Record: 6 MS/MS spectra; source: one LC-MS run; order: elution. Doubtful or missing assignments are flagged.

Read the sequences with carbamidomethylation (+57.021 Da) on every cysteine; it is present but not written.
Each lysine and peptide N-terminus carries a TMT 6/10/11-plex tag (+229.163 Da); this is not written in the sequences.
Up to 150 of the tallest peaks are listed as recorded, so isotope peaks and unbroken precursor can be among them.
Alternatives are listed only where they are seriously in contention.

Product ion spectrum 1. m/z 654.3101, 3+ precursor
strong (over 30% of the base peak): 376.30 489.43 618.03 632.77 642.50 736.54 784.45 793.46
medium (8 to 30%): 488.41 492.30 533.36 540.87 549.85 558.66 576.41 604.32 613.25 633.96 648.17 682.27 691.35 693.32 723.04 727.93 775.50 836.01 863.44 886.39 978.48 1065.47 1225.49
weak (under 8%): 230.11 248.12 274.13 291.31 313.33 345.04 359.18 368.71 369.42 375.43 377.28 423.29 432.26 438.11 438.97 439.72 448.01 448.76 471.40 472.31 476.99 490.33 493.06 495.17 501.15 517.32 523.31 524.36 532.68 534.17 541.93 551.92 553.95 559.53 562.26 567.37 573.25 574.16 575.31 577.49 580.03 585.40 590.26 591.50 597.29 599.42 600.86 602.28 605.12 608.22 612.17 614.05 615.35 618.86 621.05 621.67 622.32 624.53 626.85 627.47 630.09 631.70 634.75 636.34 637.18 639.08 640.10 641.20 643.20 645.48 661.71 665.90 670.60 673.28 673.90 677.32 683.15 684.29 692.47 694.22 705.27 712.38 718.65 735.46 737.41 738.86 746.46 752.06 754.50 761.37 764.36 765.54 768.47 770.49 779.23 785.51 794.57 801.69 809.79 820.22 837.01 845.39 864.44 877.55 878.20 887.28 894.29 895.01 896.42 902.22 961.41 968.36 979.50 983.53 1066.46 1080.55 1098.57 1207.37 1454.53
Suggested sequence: NSMDSVDSCCSLK
Reliability: 0.99
Next best: none close
Mods: only the fixed ones | Elemental formula: C72[13C]8H135N19[15N]2O29S3 | Protein: A-kinase anchor protein 1, mitochondrial (AKAP1, Q92667)
Peak labels: b12-18^2 784.45 | y1 376.30 | y9^2 642.50 | y4 736.54 | y2 489.43 | b12^2 793.46 | y3 576.41 | y10-18^2 691.35 | b6 863.44 | b9-18^2 604.32 | b7 978.48 | b8^2 533.36 | y6^2 492.30 | b10^2 693.32 | b11-18^2 727.93 | b9^2 613.25 | y7-18^2 540.87 | b8 1065.47 | b9 1225.49 | y7^2 549.85 | y4 M+1 737.41 | y5^2 448.76 | b5 764.36 | y5 896.42 | y4^2 368.71 | y1 M+1 377.28 | b6^2 432.26 | b3 562.26 | b4 677.32 | y7 1098.57 | y2 M+1 490.33 | b6 M+1 864.44 | b5-18 746.46 | y3 M+1 577.49 | b7-17 961.41 | y2-18 471.40 | b8 M+1 1066.46 | b7 M+1 979.50 | b6-18 845.39 | y6 983.53 | b5 M+1 765.54

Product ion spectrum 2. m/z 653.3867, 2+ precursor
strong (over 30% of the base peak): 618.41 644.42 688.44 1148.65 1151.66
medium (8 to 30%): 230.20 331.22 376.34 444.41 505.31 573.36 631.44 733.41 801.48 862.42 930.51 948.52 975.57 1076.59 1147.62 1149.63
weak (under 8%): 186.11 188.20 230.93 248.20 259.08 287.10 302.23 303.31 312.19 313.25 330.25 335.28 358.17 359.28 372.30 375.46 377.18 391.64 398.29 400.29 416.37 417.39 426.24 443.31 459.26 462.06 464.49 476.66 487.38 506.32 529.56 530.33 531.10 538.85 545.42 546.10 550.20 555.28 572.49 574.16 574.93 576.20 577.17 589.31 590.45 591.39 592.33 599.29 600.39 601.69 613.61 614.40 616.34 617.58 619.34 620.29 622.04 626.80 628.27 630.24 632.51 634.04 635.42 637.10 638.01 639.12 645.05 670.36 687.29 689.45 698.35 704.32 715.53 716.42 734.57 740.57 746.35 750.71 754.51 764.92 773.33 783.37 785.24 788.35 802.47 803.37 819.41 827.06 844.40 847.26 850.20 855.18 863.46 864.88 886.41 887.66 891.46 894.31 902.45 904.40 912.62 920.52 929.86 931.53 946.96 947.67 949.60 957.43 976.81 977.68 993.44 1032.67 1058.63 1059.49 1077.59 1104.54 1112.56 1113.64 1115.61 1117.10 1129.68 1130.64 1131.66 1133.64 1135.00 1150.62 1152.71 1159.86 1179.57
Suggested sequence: TLEDLEK
Reliability: 0.55
Next best: TLEDIEK [0.45]
I/L variants: identical fragment masses.
Peak labels (best match): b4 688.44 | y3 618.41 | precursor-18^2 644.42 | y1 376.34 | b6 930.51 | y4 733.41 | y6 975.57 | b3 573.36 | y5 862.42 | y2 505.31 | b1 331.22 | b5 801.48 | b2 444.41 | b4 M+1 689.45 | y3 M+1 619.34 | a3 545.42 | y5-18 844.40 | a2 416.37 | a1 303.31 | y4-17 716.42 | b3 M+1 574.16 | a6 902.45 | y4 M+1 734.57 | b2-18 426.24 | b4-18 670.36 | y2 M+1 506.32 | b5 M+1 802.47 | b6 M+1 931.53 | y5 M+1 863.46 | y1 M+1 377.18

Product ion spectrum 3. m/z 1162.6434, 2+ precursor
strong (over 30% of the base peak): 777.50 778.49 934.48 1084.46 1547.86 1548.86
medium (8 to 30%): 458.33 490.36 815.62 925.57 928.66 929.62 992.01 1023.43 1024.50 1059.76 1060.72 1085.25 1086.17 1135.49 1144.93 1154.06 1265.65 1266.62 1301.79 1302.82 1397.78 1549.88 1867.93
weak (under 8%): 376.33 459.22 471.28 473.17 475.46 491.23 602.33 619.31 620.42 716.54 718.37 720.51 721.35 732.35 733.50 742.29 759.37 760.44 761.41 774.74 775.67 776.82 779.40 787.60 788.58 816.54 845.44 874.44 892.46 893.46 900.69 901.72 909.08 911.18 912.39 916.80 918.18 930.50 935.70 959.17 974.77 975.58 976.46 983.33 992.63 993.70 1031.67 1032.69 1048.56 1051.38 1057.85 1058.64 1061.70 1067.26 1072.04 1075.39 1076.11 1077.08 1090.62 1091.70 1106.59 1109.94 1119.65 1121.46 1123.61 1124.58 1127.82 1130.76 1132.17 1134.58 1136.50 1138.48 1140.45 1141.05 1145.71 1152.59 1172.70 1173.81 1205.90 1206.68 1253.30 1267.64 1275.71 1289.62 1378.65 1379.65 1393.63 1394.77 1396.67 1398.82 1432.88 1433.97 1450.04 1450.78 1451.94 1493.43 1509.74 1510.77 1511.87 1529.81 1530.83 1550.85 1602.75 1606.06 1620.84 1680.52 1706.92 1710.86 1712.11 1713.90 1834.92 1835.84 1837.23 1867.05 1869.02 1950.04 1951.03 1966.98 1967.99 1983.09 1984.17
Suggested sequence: IDKLMIEMDGTENK
Reliability: 0.99
Next best: none close
Mods: only the fixed ones | Elemental formula: C92[13C]12H177N20[15N]3O31S2 | Protein: Alpha-enolase (ENO1, P06733)
Peak labels: y12^2 934.48 | y5 777.50 | y5 M+1 778.49 | b9 1547.86 | b5 1059.76 | y7 1023.43 | y7 M+1 1024.50 | y9 1265.65 | b7 1301.79 | b4 928.66 | b3 815.62 | b2 458.33 | y13^2 992.01 | y2 490.36 | a6 1144.93 | y9 M+1 1266.62 | y8-17 1135.49 | y10 1396.67 | b3 M+1 816.54 | y6 892.46 | b6 1172.70 | y8-18 1134.58 | y5-18 759.37 | y8 1152.59 | y3 619.31 | y12 1867.05 | y11 1509.74 | b9-17 1530.83 | y6 M+1 893.46 | a4 900.69 | a5 1031.67 | b12 M+1 1835.84 | b8 1432.88 | y2 M+1 491.23 | y10-17 1379.65 | y1 376.33 | b12 1834.92 | b2 M+1 459.22 | y3-17 602.33 | y8-17 M+1 1136.50 | y3 M+1 620.42

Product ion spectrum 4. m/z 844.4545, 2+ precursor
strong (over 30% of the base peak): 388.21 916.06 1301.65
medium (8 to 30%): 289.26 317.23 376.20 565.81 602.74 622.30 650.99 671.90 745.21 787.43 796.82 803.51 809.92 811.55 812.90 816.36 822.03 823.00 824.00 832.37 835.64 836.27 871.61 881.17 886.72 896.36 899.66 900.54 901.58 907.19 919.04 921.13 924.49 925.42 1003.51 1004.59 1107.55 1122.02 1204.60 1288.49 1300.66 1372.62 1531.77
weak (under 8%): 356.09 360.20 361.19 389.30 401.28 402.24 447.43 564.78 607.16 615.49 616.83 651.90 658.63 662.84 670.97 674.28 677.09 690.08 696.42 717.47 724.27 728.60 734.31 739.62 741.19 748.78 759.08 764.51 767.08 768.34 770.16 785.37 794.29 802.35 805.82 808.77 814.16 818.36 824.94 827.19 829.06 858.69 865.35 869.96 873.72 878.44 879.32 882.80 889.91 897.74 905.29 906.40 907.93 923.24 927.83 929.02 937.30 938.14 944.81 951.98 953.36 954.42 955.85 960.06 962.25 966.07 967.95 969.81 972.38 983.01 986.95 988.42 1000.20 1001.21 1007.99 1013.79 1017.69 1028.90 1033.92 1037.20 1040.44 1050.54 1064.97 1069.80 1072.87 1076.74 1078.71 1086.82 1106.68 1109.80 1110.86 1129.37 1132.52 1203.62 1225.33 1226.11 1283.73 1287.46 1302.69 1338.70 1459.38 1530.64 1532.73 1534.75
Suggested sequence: SAPPPMNFTDLLR
Reliability: 0.90
Next best: none close
Mods: only the fixed ones | Elemental formula: C73[13C]4H123N18[15N]O21S | Protein: Protein SPT2 homolog (SPTY2D1, Q68D10)
Peak labels: b2 388.21 | y11 1300.66 | b7 924.49 | y11^2 650.99 | precursor-18^2 835.64 | a1 289.26 | precursor-17^2 836.27 | b1 317.23 | y3 401.28 | y10 1203.62 | y6 764.51 | b7-18 906.40 | y9 1106.68 | y7 878.44 | a2 360.20 | b2 M+1 389.30

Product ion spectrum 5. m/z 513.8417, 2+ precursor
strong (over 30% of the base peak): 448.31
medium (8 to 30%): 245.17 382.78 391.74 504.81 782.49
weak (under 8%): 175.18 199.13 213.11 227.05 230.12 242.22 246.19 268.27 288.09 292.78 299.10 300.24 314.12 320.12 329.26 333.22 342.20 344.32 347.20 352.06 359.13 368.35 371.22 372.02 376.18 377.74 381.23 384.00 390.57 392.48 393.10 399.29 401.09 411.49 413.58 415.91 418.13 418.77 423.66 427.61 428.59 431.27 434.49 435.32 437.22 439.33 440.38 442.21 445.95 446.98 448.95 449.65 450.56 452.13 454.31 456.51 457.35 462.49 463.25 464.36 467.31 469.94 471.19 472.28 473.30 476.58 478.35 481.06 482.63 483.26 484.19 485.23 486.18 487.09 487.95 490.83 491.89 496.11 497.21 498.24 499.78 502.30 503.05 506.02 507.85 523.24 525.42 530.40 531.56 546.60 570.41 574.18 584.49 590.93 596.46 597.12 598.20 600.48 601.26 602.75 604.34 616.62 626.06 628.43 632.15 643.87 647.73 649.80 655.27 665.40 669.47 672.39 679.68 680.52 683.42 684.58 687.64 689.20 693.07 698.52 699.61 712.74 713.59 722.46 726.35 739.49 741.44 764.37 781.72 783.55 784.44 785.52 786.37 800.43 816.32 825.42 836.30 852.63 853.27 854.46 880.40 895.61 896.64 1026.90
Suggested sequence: VPVASVLI
Reliability: 0.70
Next best: VPVASVLL [0.15]
I/L variants: identical fragment masses.
Peak labels (best match): precursor-18^2 504.81 | b6 782.49 | y2 245.17 | b6 M+1 783.55

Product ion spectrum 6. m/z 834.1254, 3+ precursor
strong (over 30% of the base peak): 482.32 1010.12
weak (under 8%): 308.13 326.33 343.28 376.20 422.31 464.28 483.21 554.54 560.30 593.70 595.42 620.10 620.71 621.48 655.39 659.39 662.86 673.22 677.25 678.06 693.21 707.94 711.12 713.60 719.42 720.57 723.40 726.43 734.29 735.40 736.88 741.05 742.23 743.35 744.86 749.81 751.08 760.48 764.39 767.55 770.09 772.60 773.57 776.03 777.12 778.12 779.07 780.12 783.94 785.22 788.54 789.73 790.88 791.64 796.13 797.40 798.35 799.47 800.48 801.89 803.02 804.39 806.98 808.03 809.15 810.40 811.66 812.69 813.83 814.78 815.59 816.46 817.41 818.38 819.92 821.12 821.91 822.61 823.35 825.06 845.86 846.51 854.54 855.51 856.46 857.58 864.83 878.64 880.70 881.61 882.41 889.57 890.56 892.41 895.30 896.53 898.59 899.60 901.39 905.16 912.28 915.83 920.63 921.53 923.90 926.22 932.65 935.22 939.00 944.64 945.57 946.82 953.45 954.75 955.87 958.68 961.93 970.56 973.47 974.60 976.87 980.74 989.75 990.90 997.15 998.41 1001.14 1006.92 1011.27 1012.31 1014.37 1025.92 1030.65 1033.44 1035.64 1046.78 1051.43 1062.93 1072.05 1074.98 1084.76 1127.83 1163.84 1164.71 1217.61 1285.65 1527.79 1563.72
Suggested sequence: LPNSTLPEGFELYSQLPPLR
Reliability: 0.90
Next best: none close
Mods: only the fixed ones | Elemental formula: C113[13C]4H183N26[15N]O33 | Protein: RNA polymerase II-associated protein 1 (RPAP1, Q9BWH6)
Peak labels: b16^2 1010.12 | y4 482.32 | b6 855.51 | b19^2 1163.84 | b14^2 889.57 | y4 M+1 483.21 | b12^2 764.39 | b15^2 953.45 | y5 595.42 | b13^2 845.86 | b6 M+1 856.46

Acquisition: This sample is of Homo sapiens origin. Conditions of this sample: fraction: 17. The proteins were cleaved with trypsin. Mass spectrometer Orbitrap Fusion Lumos, fragmentation CID. Fragments were measured at unit resolution, so match them within 0.5 m/z.